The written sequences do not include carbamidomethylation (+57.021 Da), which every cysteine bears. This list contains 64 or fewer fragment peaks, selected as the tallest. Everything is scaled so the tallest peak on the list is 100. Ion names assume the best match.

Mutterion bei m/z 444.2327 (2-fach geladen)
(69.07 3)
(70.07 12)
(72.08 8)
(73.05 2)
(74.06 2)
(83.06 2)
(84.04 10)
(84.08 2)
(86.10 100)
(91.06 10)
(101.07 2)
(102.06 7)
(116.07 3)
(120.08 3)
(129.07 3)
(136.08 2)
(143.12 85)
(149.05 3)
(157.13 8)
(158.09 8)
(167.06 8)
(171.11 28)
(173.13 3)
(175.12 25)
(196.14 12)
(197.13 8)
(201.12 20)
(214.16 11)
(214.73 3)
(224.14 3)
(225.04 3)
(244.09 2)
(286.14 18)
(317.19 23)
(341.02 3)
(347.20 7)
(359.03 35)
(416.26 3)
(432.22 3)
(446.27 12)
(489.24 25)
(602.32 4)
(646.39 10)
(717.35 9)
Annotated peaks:
L/I immonium: 86.10
a2: 143.12
y1-NH3: 158.09
b2: 171.11
y1: 175.12
internal GDA: 244.09
b3: 286.14
y3: 317.19
y4: 432.22
y5: 489.24
y6: 602.32
y7: 717.35
Proposed sequence: GLDIGDAAR, probability 0.99
Elemental formula: C36H62N12O14
Theoretical neutral mass: 886.4508 Da
Error: +0.0 ppm
Observed mass: 886.451 Da
Order not fixed by the main ion series: G1-L2

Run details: Sample from Microbacterium sp. LEw-1055. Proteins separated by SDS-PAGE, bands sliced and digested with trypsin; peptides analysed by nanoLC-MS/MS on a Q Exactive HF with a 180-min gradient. The sample: strain: Viu22. For digestion, trypsin was used. The data come from Q Exactive HF.